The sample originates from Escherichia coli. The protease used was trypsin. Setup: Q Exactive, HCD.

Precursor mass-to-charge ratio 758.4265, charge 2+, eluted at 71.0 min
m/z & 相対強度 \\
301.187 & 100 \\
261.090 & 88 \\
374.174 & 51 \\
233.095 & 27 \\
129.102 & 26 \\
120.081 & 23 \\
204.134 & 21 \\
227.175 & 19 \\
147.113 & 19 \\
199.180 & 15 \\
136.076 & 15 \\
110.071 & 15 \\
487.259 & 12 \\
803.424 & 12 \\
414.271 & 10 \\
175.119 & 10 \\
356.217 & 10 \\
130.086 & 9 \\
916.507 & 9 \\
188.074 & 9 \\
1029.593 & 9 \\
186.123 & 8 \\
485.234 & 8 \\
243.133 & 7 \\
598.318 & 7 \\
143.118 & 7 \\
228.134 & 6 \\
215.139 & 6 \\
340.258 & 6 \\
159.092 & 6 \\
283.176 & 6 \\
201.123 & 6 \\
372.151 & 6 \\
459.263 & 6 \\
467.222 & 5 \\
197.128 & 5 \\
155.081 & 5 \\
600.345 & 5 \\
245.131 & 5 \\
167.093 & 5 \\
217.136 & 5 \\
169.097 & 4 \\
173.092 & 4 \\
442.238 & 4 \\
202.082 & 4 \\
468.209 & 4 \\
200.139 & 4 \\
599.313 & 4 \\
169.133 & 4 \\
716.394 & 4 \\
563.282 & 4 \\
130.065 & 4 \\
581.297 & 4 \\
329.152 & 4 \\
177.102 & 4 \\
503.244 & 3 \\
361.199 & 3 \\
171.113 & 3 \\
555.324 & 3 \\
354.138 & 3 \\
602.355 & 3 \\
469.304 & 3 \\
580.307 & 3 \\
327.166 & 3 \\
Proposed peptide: MELLLLSNSTLPGK (near certain)
Elemental formula: C67H118N16O21S; Monoisotopic mass: 1514.8378 Da; Share of listed intensity explained: 72%; Bonds covered: 11 of 13; Precursor neutral mass: 1514.838 Da; Stretches of unproven order: M1-E2, S9-T10
Ion assignments: 147.113 [y1+], 204.134 [y2+], 301.187 [y3+], 414.271 [y4+], 602.355 [y6+], 716.394 [y7+], 803.424 [y8+], 916.507 [y9+], 1029.593 [y10+], 261.090 [b2+], 374.174 [b3+], 487.259 [b4+], 600.345 [b5+], 129.102 [y1-H2O+], 130.086 [y1-NH3+], 186.123 [y2-H2O+], 283.176 [y3-H2O+], 233.095 [a2+], 459.263 [a4+], 155.081 [PG internal], 197.128 [TL-H2O internal], 199.180 [LL-CO internal], 201.123 [LS internal], 202.082 [SN internal], 215.139 [TL internal], 227.175 [LL internal], 243.133 [EL internal], 340.258 [LLL internal], 356.217 [ELL internal], 469.304 [ELLL internal]